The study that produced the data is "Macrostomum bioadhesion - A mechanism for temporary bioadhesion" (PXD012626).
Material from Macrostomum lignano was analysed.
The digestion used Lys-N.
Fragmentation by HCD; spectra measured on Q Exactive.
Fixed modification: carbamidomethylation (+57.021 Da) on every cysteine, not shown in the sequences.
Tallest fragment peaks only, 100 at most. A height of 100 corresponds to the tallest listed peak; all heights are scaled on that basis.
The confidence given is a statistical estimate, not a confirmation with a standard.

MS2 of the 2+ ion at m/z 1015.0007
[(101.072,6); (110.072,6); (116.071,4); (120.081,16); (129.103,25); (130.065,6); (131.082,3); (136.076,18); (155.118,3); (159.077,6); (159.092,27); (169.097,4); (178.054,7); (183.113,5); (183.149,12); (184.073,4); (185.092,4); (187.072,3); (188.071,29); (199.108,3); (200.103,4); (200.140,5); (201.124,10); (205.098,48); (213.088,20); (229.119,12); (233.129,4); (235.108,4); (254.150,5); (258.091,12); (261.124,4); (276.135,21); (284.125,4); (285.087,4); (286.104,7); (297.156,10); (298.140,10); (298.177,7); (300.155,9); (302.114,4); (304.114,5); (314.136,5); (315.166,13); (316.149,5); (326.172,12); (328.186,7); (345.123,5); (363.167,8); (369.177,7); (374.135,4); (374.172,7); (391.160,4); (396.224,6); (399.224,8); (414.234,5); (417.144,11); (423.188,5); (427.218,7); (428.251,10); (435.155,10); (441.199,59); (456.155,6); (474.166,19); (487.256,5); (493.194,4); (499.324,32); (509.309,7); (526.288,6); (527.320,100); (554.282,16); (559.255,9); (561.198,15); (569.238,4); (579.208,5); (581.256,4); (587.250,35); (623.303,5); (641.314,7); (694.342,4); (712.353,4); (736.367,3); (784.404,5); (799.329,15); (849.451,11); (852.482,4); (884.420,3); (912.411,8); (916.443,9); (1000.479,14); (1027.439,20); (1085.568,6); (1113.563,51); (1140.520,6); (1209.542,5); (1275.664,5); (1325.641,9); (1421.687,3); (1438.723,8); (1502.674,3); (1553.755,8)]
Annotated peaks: {"159.092": "W immonium", "183.113": "b(2)-NH3+", "200.140": "b(2)+", "205.098": "y(1)+", "276.135": "y(2)+", "297.156": "b(3)-H2O+", "298.140": "b(3)-NH3+", "300.155": "int. ADL", "315.166": "b(3)+", "316.149": "int. DLS", "326.172": "int. LPD", "328.186": "int. DLV", "345.123": "int. PCS", "363.167": "y(3)+", "399.224": "int. ADLV", "427.218": "int. SELP", "428.251": "b(4)+", "441.199": "int. PDID", "474.166": "int. PCSE", "499.324": "a(5)+", "509.309": "b(5)-H2O+", "527.320": "b(5)+", "554.282": "int. PDIDL", "587.250": "int. PCSEL", "641.314": "int. PDIDLS", "784.404": "b(7)+", "916.443": "y(8)+", "1000.479": "b(9)+", "1085.568": "a(10)+", "1113.563": "b(10)+", "1325.641": "b(12)+", "1438.723": "b(13)+", "1502.674": "y(13)+", "1553.755": "b(14)+"}
Peptide call: KADLVPCSELPDIDLSAW
P(correct): 99%
Alternative assignments: none close
Formula: C90H141N21O30S; Error: -0.3 ppm; Matched intensity: 55%; Bond coverage: 13 of 17; From protein: Ig-like domain-containing protein (A0A1I8G8W8); Species: Macrostomum lignano; Observed mass: 2027.987 Da; Stretches of unproven order: K1-A2, P6-C7, S8-E9, P11-D12